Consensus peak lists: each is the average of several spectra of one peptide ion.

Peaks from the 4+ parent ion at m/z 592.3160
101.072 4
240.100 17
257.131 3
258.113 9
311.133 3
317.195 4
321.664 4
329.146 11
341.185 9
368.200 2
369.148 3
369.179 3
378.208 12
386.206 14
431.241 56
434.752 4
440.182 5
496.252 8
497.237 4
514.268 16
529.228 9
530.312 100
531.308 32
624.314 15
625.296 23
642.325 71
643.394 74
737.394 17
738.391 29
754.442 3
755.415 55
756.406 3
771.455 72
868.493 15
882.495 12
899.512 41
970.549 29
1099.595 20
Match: QSGIQQLLAAEQEAQQIVNAAR (high, 99%)
Modifications: none; Matched intensity: 94%; Bonds covered: 13 of 21; Order not shown by the fragments: Q1-I4, A9-Q12, A20-R22
Interpreted peaks:
* 101.072 = a1
* 240.100 = internal EQ-18
* 257.131 = internal QQ
* 258.113 = internal EQ
* 311.133 = internal AEQ-18
* 317.195 = y3
* 329.146 = internal AEQ
* 368.200 = b4-18
* 369.179 = b4-17
* 386.206 = b4
* 431.241 = y4
* 496.252 = b5-18
* 497.237 = b5-17
* 514.268 = b5
* 530.312 = y5
* 531.308 = y5 isotope
* 624.314 = b6-18
* 625.296 = b6-17
* 642.325 = b6
* 643.394 = y6
* 737.394 = b7-18
* 738.391 = b7-17
* 755.415 = b7
* 756.406 = b7 isotope
* 771.455 = y7
* 868.493 = b8
* 882.495 = y8-17
* 899.512 = y8
* 970.549 = y9
* 1099.595 = y10

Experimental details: Sampled organism(s): Zea mays. The spectra were recorded with CID fragmentation.